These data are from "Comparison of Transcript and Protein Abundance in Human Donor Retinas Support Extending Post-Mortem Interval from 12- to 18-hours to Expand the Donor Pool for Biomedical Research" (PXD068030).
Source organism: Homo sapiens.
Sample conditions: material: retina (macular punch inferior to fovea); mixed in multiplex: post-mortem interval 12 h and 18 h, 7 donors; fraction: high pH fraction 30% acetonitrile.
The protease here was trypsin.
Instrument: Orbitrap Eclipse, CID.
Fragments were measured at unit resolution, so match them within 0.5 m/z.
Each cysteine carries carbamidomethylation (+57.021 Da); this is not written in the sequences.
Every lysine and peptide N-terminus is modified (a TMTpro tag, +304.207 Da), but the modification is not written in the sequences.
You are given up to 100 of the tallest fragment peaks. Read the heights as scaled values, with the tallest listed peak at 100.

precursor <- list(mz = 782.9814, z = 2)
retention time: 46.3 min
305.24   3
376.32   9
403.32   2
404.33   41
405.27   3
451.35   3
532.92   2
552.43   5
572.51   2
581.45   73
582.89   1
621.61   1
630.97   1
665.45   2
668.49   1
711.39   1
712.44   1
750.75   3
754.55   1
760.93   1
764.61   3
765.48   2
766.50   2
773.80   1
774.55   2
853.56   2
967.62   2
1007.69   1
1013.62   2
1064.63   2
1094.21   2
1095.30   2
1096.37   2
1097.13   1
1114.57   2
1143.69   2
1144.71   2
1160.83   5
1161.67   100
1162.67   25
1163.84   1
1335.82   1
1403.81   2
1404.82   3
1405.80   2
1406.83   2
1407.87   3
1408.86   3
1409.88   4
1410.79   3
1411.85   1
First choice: VPPNSTLTK
Conf.: 0.99
Could also be: none close
Modified residues: only the fixed ones; Calculated monoisotopic mass: 1563.9481 Da; Precursor error: +0.1 ppm; Source protein: S-arrestin (SAG, P10523); Residues: 272-280; Measured neutral mass: 1563.948 Da
Annotation:
ion	m/z
a1	376.32
b1	404.33
b1 13C	405.27
y1	451.35
y2	552.43
y8-H2O^2	572.51
y8^2	581.45
y3	665.45
b7	1013.62
y7	1064.63
b8	1114.57
y8-H2O	1143.69
y8	1161.67
y8 13C	1162.67